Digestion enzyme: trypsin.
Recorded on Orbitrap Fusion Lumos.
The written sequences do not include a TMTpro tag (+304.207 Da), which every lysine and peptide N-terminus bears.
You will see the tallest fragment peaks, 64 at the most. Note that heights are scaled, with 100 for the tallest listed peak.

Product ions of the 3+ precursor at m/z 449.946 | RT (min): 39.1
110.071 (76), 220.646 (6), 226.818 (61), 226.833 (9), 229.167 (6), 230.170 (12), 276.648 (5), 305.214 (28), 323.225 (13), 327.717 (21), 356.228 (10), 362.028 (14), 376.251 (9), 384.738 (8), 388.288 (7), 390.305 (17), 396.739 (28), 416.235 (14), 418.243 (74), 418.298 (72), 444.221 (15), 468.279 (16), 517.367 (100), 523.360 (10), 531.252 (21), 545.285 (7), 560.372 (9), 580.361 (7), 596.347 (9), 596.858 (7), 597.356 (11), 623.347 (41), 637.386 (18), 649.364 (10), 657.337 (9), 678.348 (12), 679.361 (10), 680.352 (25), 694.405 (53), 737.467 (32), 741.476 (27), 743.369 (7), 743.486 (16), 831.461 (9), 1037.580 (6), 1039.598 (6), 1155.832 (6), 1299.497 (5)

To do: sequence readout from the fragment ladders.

The precursor at m/z 449.946 with charge 3+ has a neutral mass of 1346.816 Da.

In the y series, reading runs from the C-terminus and begins at water plus a proton (19.018):
y2 580.361: +561.343 = possibly E + K(+304.21) (order not shown)
y3 637.386: +57.025 = G
y4 694.405: +57.019 = G
y5 831.461: +137.056 = H
Taking the last y ion from MH+ leaves 516.36 = possibly L/I + V, after taking off the terminal +304.21 (order not shown)

b-ion ladder, read starting at the N-terminus, from a single proton (1.007):
b1 418.298: +417.291 = L/I with the terminal +304.21
b2 517.367: +99.069 = V

So far the sequence reads LVHGG{561.343}, with masses in place of the unread parts. L stands for leucine or isoleucine, which have the same mass.

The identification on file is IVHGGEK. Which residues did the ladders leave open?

The gap of 561.343 is EK(+304.21), calculated 561.345.
The whole peptide comes to 1346.817 Da, against 1346.816 measured.

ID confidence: 99%
Labelled peaks:
m/z 110.07: H immonium
m/z 305.21: whole tag
m/z 327.72: b3++
m/z 356.23: b4++
m/z 384.74: b5++
m/z 390.31: a1
m/z 416.24: y5++
m/z 418.30: b1
m/z 517.37: b2
m/z 580.36: y2
m/z 637.39: y3
m/z 694.41: y4
m/z 831.46: y5